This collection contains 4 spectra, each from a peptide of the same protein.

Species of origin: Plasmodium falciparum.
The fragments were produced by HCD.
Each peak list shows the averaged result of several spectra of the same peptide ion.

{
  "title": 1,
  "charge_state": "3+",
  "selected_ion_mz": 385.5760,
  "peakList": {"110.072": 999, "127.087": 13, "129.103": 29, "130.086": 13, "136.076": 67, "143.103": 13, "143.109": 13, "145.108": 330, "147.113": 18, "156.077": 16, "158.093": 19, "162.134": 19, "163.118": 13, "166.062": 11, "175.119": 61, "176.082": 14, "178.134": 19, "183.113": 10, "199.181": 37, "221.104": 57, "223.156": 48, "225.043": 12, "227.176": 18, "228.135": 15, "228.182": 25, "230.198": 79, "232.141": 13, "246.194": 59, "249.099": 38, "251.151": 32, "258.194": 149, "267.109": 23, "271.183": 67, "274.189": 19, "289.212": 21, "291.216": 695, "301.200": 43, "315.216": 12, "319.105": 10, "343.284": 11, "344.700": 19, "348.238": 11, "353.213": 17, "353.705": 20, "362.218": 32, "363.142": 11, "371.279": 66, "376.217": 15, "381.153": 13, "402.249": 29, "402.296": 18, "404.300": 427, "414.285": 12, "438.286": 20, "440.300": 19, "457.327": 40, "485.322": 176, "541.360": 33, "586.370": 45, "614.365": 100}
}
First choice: (+144.10)-LLNEHLK(+144.10)
P(correct): 99%
Fragment assignments: 110.072 -> imm H; 145.108 -> intact tag; 223.156 -> int. HL-CO; 228.135 -> int. LN; 230.198 -> a1; 249.099 -> int. EH-H2O; 251.151 -> int. HL; 258.194 -> b1; 267.109 -> int. EH; 271.183 -> y3^2; 274.189 -> y1-NH3; 291.216 -> y1; 343.284 -> a2; 363.142 -> int. NEH-H2O; 371.279 -> b2; 376.217 -> b5^2; 381.153 -> int. NEH; 404.300 -> y2; 457.327 -> a3; 485.322 -> b3; 541.360 -> y3; 586.370 -> a4; 614.365 -> b4

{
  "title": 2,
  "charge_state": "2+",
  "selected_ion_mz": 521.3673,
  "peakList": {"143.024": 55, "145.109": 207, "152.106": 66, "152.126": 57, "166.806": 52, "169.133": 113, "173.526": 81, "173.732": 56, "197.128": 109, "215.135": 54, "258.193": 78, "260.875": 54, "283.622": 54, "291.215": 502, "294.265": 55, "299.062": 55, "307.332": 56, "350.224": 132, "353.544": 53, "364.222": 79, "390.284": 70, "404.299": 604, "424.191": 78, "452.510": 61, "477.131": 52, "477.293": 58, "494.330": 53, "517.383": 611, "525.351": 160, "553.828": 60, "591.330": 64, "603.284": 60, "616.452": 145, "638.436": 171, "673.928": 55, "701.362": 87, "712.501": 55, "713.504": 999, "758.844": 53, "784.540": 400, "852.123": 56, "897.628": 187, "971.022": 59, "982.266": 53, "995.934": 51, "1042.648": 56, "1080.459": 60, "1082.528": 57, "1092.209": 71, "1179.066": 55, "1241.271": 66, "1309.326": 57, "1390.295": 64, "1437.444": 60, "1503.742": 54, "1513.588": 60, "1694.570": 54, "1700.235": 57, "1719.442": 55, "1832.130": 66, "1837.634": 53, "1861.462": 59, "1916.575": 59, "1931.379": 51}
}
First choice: (+144.10)-LAPVLIK(+144.10)
P(correct): 99%
Fragment assignments: 145.109 -> intact tag; 169.133 -> int. PV-CO; 197.128 -> int. PV; 258.193 -> b1; 291.215 -> y1; 404.299 -> y2; 517.383 -> y3; 525.351 -> b4; 616.452 -> y4; 638.436 -> b5; 713.504 -> y5; 784.540 -> y6

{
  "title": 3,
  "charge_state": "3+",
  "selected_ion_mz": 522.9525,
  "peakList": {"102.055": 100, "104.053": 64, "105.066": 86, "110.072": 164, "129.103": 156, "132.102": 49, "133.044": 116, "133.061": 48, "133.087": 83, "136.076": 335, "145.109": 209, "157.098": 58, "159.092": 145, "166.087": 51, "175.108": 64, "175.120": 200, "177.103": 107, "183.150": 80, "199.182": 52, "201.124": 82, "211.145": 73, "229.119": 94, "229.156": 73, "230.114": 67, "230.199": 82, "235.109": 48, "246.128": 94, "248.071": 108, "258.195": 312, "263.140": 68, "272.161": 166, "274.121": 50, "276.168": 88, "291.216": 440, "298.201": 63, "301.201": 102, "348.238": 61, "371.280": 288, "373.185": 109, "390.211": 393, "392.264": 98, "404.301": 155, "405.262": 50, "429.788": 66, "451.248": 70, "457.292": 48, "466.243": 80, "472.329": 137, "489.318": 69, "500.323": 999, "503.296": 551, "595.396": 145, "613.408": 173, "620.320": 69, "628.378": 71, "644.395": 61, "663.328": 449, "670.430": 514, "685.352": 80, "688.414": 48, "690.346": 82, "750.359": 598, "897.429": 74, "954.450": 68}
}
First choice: (+144.10)-LIEIGFSC(+57.02)LNTR
P(correct): 99%
Fragment assignments: 102.055 -> imm E; 133.044 -> imm C(cam); 145.109 -> intact tag; 175.120 -> y1; 230.199 -> a1; 235.109 -> int. FS; 246.128 -> int. C(+57.02)L-CO; 248.071 -> int. SC(+57.02); 258.195 -> b1; 274.121 -> int. C(+57.02)L; 276.168 -> y2; 371.280 -> b2; 373.185 -> y3-NH3; 390.211 -> y3; 472.329 -> a3; 500.323 -> b3; 503.296 -> y4; 595.396 -> b4-H2O; 613.408 -> b4; 663.328 -> y5; 670.430 -> b5; 750.359 -> y6; 897.429 -> y7; 954.450 -> y8

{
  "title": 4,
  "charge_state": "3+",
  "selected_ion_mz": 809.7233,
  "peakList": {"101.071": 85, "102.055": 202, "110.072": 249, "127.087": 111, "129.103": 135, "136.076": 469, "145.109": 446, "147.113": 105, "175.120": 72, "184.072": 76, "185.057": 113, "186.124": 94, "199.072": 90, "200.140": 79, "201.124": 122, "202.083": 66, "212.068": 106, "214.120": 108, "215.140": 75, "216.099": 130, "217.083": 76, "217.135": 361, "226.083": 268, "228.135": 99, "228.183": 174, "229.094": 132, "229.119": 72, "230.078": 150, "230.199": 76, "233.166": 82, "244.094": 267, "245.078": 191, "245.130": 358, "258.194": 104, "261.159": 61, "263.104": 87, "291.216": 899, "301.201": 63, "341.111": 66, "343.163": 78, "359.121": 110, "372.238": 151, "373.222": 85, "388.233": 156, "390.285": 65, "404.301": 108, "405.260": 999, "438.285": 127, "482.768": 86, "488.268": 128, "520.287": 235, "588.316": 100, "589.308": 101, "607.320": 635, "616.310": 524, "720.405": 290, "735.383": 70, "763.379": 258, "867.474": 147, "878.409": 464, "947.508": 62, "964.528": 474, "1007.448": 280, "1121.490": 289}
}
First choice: (+144.10)-INDEFDENVNEPFISDNK(+144.10)
P(correct): 99%
Fragment assignments: 102.055 -> imm E; 145.109 -> intact tag; 186.124 -> int. NV-CO; 201.124 -> int. IS; 202.083 -> int. ND-CO; 214.120 -> int. NV; 216.099 -> int. EN-CO; 217.083 -> int. DE-CO; 217.135 -> int. PF-CO; 226.083 -> int. EN-H2O; 230.078 -> int. ND; 230.199 -> a1; 233.166 -> int. FI-CO; 244.094 -> int. EN; 245.078 -> int. DE; 245.130 -> int. PF; 258.194 -> b1; 261.159 -> int. FI; 263.104 -> int. FD; 291.216 -> y1; 341.111 -> int. NDE-H2O; 343.163 -> int. ENV; 359.121 -> int. NDE; 372.238 -> b2; 388.233 -> y2-NH3; 405.260 -> y2; 482.768 -> y7^2; 520.287 -> y3; 588.316 -> a4; 589.308 -> y4-H2O; 607.320 -> y4; 616.310 -> b4; 720.405 -> y5; 735.383 -> a5; 763.379 -> b5; 867.474 -> y6; 878.409 -> b6; 947.508 -> y7-NH3; 964.528 -> y7; 1007.448 -> b7; 1121.490 -> b8

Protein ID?
Glycylpeptide N-tetradecanoyltransferase (NMT, Q8ILW6).

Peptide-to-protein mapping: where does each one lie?
INDEFDENVNEPFISDNK (39-56), LAPVLIK (174-180), LIEIGFSCLNTR (221-232), LLNEHLK (267-273).

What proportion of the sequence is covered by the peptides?
Of 410 residues, they cover 44 (11%).